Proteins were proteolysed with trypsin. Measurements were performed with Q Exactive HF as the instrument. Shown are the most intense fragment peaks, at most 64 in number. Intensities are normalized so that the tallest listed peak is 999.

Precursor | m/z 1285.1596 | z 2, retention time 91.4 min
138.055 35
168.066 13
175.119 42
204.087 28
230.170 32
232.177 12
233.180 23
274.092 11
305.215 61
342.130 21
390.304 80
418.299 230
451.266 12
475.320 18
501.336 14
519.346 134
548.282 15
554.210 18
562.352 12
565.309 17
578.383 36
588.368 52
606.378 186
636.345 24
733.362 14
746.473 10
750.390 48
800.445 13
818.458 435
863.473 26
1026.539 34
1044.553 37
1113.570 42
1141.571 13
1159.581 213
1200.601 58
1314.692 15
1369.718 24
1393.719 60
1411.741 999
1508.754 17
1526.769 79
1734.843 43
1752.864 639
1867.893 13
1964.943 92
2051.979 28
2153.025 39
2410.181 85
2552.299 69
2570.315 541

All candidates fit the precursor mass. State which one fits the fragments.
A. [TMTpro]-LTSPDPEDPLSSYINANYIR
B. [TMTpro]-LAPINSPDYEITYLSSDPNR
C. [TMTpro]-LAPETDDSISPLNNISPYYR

(A)
Match counts for b and y ions: 16 for A, 2 for B and 2 for C.

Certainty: 99%
What each peak is: 175.119 y1, 451.266 y3, 565.309 y4, 636.345 y5, 750.390 y6, 863.473 y7, 1026.539 y8, 1113.570 y9, 1200.601 y10, 418.299 b1, 519.346 b2, 606.378 b3, 818.458 b5, 1044.553 b7, 1159.581 b8, 1369.718 b10, 548.282 y4-NH3, 733.362 y6-NH3, 1393.719 y12-NH3, 1734.843 y15-NH3, 501.336 b2-H2O, 588.368 b3-H2O, 800.445 b5-H2O, 1141.571 b8-H2O, 390.304 a1, 578.383 a3, 342.130 internal DPE, 554.210 internal PDPED, 305.215 whole tag